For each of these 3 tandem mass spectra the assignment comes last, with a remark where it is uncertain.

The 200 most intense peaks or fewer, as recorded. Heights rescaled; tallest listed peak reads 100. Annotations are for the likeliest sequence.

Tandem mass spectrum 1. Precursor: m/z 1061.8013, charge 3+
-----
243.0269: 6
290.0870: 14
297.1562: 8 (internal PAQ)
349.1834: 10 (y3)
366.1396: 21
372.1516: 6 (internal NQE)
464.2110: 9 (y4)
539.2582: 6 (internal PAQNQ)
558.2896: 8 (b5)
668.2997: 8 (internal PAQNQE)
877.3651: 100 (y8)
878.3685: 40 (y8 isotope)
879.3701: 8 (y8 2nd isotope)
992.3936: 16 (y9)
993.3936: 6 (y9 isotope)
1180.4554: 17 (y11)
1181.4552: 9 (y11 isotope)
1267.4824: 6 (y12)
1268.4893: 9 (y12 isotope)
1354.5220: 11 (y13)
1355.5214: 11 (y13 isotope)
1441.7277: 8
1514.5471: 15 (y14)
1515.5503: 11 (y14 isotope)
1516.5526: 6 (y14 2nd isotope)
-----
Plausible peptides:
* LTSQQTVEPAQNQEIC(cam)SSGMDPNSDDSSR at M+2 - 85%
Cleavages seen: 9 of 28
Observed mass: 3182.382 Da (M+2 peak)

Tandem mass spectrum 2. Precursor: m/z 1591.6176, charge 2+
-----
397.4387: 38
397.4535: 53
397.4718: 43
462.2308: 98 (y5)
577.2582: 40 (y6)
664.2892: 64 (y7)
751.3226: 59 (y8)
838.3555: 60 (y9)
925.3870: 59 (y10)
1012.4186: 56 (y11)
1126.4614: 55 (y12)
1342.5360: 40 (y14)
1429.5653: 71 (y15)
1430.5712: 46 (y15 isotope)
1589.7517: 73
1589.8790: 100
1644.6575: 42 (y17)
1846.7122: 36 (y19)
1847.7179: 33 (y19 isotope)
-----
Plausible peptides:
* ELSEGSEESSDGQSDSQSSENSSSSSDGGSNK at M+1 - 80%
* ELSEGSEESSDGQ(deam)SDSQSSENSSSSSDGGSNK - 5%
Observed mass: 3181.221 Da (M+1 peak)

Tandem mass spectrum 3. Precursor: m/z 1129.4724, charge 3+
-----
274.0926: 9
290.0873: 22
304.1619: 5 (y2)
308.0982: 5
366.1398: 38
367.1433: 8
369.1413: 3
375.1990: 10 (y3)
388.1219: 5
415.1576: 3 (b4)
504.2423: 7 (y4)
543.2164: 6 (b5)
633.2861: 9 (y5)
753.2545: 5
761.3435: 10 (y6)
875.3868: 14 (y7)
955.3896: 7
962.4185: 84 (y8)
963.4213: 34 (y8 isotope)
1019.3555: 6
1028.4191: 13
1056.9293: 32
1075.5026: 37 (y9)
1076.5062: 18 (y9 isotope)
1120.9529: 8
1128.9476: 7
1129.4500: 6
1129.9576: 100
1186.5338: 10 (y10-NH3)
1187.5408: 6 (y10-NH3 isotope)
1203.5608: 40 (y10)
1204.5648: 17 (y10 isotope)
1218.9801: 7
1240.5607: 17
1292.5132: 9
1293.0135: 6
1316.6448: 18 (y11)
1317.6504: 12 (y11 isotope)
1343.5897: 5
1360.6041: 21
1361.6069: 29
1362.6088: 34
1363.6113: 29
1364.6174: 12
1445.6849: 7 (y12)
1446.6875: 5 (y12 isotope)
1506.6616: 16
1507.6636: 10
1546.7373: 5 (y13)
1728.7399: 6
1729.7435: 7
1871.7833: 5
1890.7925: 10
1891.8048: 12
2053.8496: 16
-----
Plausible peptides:
* GNENQDESQTSASSC(cam)DETEIQISNQEEAER at M+1 - 90%
Cleavages seen: 14 of 29
Observed mass: 3385.395 Da (M+1 peak)

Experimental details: This one is from Homo sapiens. Sample conditions: strain: U2OS; material: cells; genotype: stable HA-RelA expression; treatment: vehicle (DMSO); dose: 0.1% DMSO; time: 120 min; medium: DMEM with 10% FBS; extract: anti-HA RelA immunoprecipitation, TiO2 phosphopeptide enrichment. Proteins were digested with trypsin. Instrument = Q Exactive HF; fragmentation = HCD.